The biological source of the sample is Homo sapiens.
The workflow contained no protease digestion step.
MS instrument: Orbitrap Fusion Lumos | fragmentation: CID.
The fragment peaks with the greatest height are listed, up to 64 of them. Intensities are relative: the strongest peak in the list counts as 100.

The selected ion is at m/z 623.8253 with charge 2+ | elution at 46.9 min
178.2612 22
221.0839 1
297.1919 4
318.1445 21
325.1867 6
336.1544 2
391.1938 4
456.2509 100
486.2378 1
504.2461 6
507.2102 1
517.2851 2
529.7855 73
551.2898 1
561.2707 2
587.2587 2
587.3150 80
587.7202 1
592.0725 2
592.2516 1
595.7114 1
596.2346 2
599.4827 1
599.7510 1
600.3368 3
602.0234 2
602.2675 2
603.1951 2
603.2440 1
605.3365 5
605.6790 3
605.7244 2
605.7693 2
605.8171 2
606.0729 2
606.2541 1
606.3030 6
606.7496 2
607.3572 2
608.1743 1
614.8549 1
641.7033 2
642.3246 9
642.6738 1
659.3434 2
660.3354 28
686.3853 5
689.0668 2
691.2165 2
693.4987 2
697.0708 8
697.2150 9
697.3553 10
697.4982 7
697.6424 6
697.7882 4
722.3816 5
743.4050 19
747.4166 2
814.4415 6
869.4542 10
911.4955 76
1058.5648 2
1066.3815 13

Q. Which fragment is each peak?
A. y(3) at 391.1938; y(5) at 587.3150; y(6) at 686.3853; y(7) at 743.4050; y(8) at 814.4415; y(9) at 911.4955; y(9) 2+ at 456.2509; y(10) at 1058.5648; y(10) 2+ at 529.7855; b(3) at 336.1544; b(5) at 504.2461; b(6) at 561.2707; b(7) at 660.3354; b(3)-H2O at 318.1445; b(5)-H2O at 486.2378; b(7)-H2O at 642.3246; int. PAGV at 325.1867

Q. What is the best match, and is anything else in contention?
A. STFPAGVPVSER
Posterior probability: 99%

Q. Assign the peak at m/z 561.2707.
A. That's b(6) at m/z 561.2707, in other words the first 6 residues (STFPAG), charge 1+.

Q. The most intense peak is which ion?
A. The peak at m/z 456.2509 is assigned to y(9) 2+, which represents the last 9 residues (PAGVPVSER), charge 2+.

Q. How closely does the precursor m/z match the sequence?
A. The theoretical value, m/z 623.8250, yields a relative error of +0.6 ppm.